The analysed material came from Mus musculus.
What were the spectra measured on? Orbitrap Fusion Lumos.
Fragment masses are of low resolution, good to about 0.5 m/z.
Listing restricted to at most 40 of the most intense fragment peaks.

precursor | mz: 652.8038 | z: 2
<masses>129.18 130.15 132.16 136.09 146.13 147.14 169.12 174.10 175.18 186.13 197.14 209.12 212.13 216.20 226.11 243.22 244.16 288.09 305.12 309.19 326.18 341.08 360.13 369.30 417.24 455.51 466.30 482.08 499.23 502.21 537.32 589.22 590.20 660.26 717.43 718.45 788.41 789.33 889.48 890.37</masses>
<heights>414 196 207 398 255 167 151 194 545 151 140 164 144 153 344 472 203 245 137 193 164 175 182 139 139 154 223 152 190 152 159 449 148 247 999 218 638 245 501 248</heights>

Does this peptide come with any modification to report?
Yes, as follows: acetylation on the N-terminus.

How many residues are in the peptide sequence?
A total of 12 residues.

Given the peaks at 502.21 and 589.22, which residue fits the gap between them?
Subtraction gives 87.01, which matches the residue mass of serine (S) (87.03).

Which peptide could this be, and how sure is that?
[Acetyl]-MNQTAGASNNVR
Probability: 99%

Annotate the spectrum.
{"y7": 717.43, "y8": 788.41, "y1": 175.18, "y9": 889.48, "y5": 589.22, "a1": 146.13, "y9 13C": 890.37, "y6": 660.26, "b2": 288.09, "y8 13C": 789.33, "y7 13C": 718.45, "b1": 174.10, "b4-H2O": 499.23, "y4": 502.21, "y5 13C": 590.20}

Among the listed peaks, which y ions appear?
y1, y4, y5, y6, y7, y8 and y9.

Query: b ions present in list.
b1 and b2.

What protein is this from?
A-type potassium channel modulatory protein DPP6 (Dpp6, Q9Z218), residues 1 to 12.

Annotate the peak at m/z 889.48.
Ion y9 is the peak at m/z 889.48: the last 9 residues (TAGASNNVR), charge 1+.